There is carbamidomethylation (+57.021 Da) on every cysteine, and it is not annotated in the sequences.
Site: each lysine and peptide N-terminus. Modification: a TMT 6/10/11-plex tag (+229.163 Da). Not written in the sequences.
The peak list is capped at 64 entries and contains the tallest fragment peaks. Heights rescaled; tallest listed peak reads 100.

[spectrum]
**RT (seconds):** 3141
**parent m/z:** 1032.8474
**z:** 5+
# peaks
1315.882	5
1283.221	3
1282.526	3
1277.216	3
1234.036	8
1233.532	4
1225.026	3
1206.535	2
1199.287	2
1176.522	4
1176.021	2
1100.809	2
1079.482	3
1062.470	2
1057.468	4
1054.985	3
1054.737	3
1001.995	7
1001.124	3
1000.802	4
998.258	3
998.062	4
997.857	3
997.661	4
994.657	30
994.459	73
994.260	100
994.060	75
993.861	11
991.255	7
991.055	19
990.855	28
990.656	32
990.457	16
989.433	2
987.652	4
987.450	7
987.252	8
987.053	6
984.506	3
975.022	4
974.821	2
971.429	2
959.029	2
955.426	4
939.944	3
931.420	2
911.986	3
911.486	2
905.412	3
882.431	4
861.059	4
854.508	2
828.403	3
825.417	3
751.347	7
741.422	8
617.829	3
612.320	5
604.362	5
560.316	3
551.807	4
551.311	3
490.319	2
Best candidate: ENYDKDENIS(ph)DDENNDDQHNNS(ph)DKDDDQHIHNNK, probability 90%
Elemental formula: C192[13C]16H317N57[15N]4O88P2 | Monoisotopic mass: 5159.2099 Da | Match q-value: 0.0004 | Protein match: WD repeat-containing protein (PF3D7_0725300, Q8IBJ8) | Taxon: Plasmodium falciparum | Order taken from the database: E1-D4, K5-D6, E7-D11, D12-D17, Q18-D23, K24-D26, Q28-H29, N33-K34
Matched peaks: 490.319 (y2); 551.807 (y7-17^2+); 560.316 (y7^2+); 604.362 (y3); 612.320 (b6^2+); 617.829 (y8^2+); 741.422 (y4); 751.347 (b4); 854.508 (y5); 882.431 (b11-98^2+); 911.486 (y11^2+); 911.986 (y11^2+ isotope); 931.420 (b11^2+); 939.944 (b12-98^2+); 1176.021 (b16-98^2+); 1176.522 (b16-98^2+ isotope); 1233.532 (b17-98^2+); 1234.036 (b17-98^2+ isotope); 1282.526 (b17^2+)

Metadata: The analysed material came from Plasmodium falciparum 3D7. Saponin-lysed schizont pellets, urea lysis, LysC/trypsin digestion, TMT10plex labelling and pooling, SMOAC (TiO2 then Fe-NTA) phosphopeptide enrichment, basic reversed-phase fractionation; Orbitrap Eclipse with HCD MS2 or SPS-MS3 acquisition. Conditions of this sample: strain: 3D7 DiCre PP7-HA:loxP; material: schizonts (saponin-lysed parasite pellet); medium: RPMI 1640 with Albumax II in human erythrocytes; extract: SMOAC phosphopeptide enrichment, basic reversed-phase fractionation; tmt channels: vehicle (DMSO) vs rapamycin-induced PP7 disruption, 5 each; fraction: fraction 4. Proteins were cut into peptides with trypsin. Fragment spectra were generated by CID and measured on Orbitrap Eclipse.